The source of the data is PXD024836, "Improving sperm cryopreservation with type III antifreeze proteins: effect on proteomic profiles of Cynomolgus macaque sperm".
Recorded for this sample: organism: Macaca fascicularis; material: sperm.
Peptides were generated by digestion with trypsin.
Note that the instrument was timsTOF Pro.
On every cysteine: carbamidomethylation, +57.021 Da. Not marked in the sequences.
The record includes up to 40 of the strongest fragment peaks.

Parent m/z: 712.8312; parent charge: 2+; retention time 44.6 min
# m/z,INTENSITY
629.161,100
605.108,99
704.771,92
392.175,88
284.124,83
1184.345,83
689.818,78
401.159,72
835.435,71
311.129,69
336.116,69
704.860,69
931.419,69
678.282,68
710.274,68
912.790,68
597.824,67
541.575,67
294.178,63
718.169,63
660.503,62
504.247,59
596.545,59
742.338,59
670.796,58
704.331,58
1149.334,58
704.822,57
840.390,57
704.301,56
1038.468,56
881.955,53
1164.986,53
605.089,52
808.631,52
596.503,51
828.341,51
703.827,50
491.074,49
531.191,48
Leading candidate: none found